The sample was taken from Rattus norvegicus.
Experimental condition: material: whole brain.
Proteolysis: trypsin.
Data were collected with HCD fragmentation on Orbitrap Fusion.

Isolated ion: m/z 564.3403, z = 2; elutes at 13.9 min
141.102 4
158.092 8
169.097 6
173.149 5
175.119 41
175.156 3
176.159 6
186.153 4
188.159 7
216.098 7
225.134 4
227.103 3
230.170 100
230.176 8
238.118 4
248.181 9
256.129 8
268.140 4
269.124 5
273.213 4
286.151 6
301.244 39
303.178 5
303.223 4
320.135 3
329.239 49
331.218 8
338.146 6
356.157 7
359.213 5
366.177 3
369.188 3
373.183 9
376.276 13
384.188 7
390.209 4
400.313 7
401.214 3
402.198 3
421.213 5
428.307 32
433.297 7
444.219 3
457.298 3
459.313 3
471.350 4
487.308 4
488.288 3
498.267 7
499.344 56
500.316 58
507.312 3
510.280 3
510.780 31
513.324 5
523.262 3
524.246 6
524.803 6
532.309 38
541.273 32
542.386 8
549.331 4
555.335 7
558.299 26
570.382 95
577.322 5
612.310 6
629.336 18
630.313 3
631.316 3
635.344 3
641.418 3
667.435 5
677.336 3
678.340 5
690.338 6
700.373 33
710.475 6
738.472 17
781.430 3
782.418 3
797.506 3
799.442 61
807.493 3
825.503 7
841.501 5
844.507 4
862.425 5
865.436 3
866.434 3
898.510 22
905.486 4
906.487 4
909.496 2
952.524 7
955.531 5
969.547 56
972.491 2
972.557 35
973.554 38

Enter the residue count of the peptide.
9 amino acid residues.

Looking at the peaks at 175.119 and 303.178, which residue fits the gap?
Gap: 128.059 | Match: glutamine (Q) | Residue mass: 128.059

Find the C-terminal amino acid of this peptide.
R, arginine.

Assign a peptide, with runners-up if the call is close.
(+229.16)-VVAAPASQR
Conf.: high, 99%

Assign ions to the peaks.
AP-CO internal (141.102), y1-NH3 (158.092), AP internal (169.097), y1 (175.119), SQ internal (216.098), cleaved tag (230.170), PAS-H2O internal (238.118), PAS internal (256.129), y2-NH3 (286.151), a1 (301.244), y2 (303.178), b1 (329.239), y3-NH3 (373.183), PASQ internal (384.188), y3 (390.209), a2 (400.313), b2 (428.307), y4-NH3 (444.219), a3 (471.350), b3 (499.344), y5-NH3 (541.273), a4 (542.386), prec-H2O++ (555.335), y5 (558.299), b4 (570.382), y6-NH3 (612.310), y6 (629.336), b5 (667.435), y7 (700.373), a6 (710.475), b6 (738.472), y8-H2O (781.430), y8-NH3 (782.418), a7 (797.506), y8 (799.442), b7-H2O (807.493), b7 (825.503)